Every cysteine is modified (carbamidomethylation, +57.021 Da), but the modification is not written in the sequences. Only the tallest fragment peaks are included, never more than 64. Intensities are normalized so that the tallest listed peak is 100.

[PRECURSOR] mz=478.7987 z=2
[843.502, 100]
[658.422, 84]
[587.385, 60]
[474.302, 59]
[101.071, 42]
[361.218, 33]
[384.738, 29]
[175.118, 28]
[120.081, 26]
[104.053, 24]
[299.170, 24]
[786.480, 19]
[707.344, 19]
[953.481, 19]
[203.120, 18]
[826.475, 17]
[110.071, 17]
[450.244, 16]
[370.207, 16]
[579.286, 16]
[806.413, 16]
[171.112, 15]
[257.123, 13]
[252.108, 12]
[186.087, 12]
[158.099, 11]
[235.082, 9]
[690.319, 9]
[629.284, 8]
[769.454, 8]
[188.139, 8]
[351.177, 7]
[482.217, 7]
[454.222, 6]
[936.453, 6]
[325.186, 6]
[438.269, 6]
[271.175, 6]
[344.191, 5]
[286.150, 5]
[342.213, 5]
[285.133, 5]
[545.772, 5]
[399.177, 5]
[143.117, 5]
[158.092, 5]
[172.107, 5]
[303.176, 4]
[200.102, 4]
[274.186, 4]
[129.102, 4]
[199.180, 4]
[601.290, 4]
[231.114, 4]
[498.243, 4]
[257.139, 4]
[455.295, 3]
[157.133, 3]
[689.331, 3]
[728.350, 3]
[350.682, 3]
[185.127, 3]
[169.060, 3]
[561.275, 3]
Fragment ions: 175.118 y1 +R | 274.186 y2 +V | 361.218 y3 +S | 474.302 y4 +I | 587.385 y5 +I | 658.422 y6 +A | 786.480 y7 +Q | 843.502 y8 +G | 171.112 b2 +IG | 299.170 b3 +Q | 370.207 b4 +A | 158.092 y1-17 | 344.191 y3-17 | 769.454 y7-17 | 384.738 y7-18^2+ | 826.475 y8-17 | 143.117 a2 | 271.175 a3 | 342.213 a4 | 157.133 internal AI-28 | 172.107 internal QA-28 | 185.127 internal AI | 186.087 internal GQ | 200.102 internal QA | 257.123 internal GQA | 101.071 imm. Q
Proposed peptides:
1. IGQAIISVR (almost certain, 99%)
PTMs: none | Calculated mass: 955.5815 Da | Precursor error: +1.4 ppm | Intensity explained: 64% | Cleavages seen: 8 of 8 | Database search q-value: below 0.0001 | Protein: 60S ribosomal protein L10-like (LOC116308881, A0A6P8J675) | Protein positions: 131-139 | Measured neutral mass: 955.583 Da

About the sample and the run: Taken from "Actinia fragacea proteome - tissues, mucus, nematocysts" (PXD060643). Sample from Actinia fragacea. Sample details: material: nematocysts; extract: SDT buffer protein extract, trypsin digest. The proteins had been digested by trypsin. Instrument | Q Exactive HF.